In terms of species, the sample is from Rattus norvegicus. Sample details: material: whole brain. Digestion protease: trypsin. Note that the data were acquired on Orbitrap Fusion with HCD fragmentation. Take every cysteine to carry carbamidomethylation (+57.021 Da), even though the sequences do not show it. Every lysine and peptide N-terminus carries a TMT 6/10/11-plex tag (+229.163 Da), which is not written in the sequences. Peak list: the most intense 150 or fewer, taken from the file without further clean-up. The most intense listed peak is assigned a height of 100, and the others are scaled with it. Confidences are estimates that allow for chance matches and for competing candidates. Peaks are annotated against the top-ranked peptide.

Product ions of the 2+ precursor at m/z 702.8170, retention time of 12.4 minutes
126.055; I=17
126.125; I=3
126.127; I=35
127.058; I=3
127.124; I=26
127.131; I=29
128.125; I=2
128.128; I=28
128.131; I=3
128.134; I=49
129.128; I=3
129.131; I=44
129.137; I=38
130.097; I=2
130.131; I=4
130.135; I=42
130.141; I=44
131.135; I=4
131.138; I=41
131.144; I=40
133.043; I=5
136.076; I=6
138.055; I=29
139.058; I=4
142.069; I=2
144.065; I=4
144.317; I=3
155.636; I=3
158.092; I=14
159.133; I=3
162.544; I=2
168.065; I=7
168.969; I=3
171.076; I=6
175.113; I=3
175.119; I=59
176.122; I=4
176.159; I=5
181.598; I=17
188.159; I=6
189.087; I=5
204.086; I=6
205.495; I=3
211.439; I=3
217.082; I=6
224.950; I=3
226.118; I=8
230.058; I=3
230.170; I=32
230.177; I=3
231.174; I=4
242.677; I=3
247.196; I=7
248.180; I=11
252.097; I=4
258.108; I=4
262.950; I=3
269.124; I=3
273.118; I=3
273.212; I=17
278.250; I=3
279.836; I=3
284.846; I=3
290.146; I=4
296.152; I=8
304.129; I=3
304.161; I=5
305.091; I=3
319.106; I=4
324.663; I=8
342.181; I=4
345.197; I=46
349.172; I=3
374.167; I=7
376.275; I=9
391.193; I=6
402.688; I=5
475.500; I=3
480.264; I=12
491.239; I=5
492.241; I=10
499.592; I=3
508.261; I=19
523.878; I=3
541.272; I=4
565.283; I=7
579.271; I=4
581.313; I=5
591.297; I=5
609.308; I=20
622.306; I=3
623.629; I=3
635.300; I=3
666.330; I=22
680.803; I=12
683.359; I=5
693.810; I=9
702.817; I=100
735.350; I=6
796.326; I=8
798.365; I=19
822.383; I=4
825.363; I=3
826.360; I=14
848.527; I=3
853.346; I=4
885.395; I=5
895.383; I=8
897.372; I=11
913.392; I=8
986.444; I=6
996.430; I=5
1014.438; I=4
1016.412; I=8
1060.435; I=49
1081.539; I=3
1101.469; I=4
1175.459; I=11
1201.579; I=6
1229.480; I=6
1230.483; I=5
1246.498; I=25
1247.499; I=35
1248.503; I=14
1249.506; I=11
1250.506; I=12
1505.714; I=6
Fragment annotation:
126.125: tag reporter
126.127: tag reporter
127.124: tag reporter
127.131: tag reporter
128.125: tag reporter
128.128: tag reporter
128.131: tag reporter
128.134: tag reporter
129.128: tag reporter
129.131: tag reporter
129.137: tag reporter
130.131: tag reporter
130.135: tag reporter
130.141: tag reporter
131.135: tag reporter
131.138: tag reporter
131.144: tag reporter
133.043: Imm-C(cam)
136.076: Imm-Y
158.092: y1-NH3
171.076: int. ST-H2O
175.119: y1
176.122: y1 M+1
189.087: int. ST
217.082: int. SE
230.170: whole tag
231.174: whole tag M+1
304.161: y2
305.091: int. GCS
319.106: int. TGC
345.197: b1
374.167: y3-NH3
391.193: y3
480.264: a2
492.241: y4
508.261: b2
579.271: y5
581.313: a3
591.297: b3-H2O
609.308: b3
666.330: b4
693.810: parent-H2O++
702.817: parent++
796.326: y7
798.365: a5
826.360: b5
885.395: a6
895.383: b6-H2O
897.372: y8
913.392: b6
986.444: a7
996.430: b7-H2O
1014.438: b7
1060.435: y9
1101.469: b8
Leading candidate: DYTGCSTSER (confidence 99%)
Formula: C53[13C]4H90N15[15N]O23S
Precursor error: +0.3 ppm
Bonds covered: 9 of 9
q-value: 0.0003
Source protein: Myelin protein zero-like protein 1 (Mpzl1, Q6AYT8)
Taxon: Rattus norvegicus
Precursor neutral mass: 1403.619 Da
Residues the ladder does not order: none